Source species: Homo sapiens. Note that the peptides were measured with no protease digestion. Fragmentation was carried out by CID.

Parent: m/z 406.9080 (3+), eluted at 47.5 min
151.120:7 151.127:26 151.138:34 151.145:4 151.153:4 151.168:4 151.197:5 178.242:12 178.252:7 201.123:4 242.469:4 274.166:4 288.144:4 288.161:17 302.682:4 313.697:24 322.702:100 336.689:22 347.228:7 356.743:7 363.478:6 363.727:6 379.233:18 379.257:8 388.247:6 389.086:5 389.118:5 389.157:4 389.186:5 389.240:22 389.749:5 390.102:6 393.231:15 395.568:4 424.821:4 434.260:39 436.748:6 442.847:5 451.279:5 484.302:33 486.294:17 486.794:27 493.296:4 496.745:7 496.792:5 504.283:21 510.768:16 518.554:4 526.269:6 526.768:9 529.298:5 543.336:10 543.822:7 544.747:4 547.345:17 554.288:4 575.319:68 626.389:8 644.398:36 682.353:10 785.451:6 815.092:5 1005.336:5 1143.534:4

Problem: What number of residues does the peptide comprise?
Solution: 11 residues.

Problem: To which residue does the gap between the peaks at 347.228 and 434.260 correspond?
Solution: Taking the difference yields 87.032, in agreement with serine (S), residue mass 87.032.

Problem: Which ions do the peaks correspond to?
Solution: 347.23: y3 +ISK | 434.26: y4 +S | 547.35: y5 +L | 644.40: y6 +P | 322.70: y6++ | 504.28: b4 | 575.32: b5 +A | 288.16: b5++ | 336.69: b6++ +P | 785.45: b7 +L | 393.23: b7++ | 436.75: b8++ +S | 626.39: y6-H2O | 313.70: y6-H2O++ | 201.12: internal-LS

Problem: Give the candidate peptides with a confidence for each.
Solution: KLFDAPLSISK - very strong, 99%

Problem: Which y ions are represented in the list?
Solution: y3, y4, y5 and y6.